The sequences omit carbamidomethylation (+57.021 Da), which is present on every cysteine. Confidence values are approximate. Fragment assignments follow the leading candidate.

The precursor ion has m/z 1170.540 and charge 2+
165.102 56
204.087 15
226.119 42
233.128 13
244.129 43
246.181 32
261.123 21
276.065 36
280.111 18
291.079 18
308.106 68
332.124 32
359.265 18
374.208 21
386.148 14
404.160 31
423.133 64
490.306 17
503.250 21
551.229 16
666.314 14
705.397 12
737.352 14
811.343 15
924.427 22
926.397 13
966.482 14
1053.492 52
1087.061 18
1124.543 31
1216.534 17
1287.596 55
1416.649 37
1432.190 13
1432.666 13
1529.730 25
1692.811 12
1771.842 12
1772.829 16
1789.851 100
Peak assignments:
m/z 246.181: y2
m/z 359.265: y3
m/z 490.306: y4
m/z 705.397: y6
m/z 966.482: y8
m/z 1124.543: y10
m/z 1416.649: y12
m/z 1529.730: y13
m/z 1692.811: y14
m/z 1789.851: y15
m/z 308.106: b2
m/z 423.133: b3
m/z 551.229: b4
m/z 811.343: b6
m/z 924.427: b7
m/z 1216.534: b9
m/z 1771.842: y15-H2O
m/z 1772.829: y15-NH3
m/z 280.111: a2
m/z 233.128: int(PY-CO)
m/z 244.129: int(DK)
m/z 261.123: int(PY)
m/z 276.065: int(CD)
m/z 374.208: int(PYL)
m/z 404.160: int(CDK)
m/z 503.250: int(PYLE)
m/z 666.314: int(PYLEY)
m/z 737.352: int(PYLEYA)
Call: FCDKPYLEYASCTNTMIVK (high, 99%)
Elemental formula: C103H158N24O32S3; Calculated mass: 2339.0636 Da; Cleavages seen: 12 of 18; Organism: Ovis aries

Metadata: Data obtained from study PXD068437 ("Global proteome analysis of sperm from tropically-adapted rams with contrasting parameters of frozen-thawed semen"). The specimen is from Ovis aries. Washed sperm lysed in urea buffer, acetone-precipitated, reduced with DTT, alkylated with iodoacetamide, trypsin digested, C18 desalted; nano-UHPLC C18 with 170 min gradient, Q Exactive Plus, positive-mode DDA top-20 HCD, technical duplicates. Conditions of this sample: strain: hair sheep. Protein cleavage by trypsin. Instrument of acquisition: Q Exactive Plus.